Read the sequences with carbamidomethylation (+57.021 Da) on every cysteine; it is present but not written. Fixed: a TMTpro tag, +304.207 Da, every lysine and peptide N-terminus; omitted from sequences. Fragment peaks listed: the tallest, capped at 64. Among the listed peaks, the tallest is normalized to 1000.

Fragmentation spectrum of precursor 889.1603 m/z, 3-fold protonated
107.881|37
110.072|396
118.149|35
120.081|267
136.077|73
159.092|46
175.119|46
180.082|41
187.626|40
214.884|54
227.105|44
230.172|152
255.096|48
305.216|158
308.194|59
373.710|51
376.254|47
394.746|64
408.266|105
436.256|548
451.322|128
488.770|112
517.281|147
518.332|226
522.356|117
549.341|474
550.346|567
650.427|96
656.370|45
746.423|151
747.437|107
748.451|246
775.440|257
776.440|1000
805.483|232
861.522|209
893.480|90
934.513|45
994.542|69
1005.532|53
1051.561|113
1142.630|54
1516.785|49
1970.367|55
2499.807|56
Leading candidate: AAAPMFTGFLVLHAEPEQK, confident, 99%
PTMs: only the fixed ones | Formula: C111[13C]14H195N25[15N]4O32S | Error: -0.2 ppm | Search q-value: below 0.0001 | Stretches of unproven order: P4-M5, F9-L12, H13-A14, P16-Q18
Fragment assignments:
imm H	110.072
imm F	120.081
y4	805.483
b3	518.332
intact tag	305.216
b5	746.423
y1	451.322
b8	1051.561
b6	893.480
b7	994.542
y7	1142.630
b1	376.254
y5	934.513

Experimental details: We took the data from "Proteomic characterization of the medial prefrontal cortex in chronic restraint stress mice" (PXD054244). Organism: Mus musculus. Recorded for this sample: material: medial prefrontal cortex. The digestion used trypsin. The mass spectrometer used for acquisition was Orbitrap Fusion Lumos.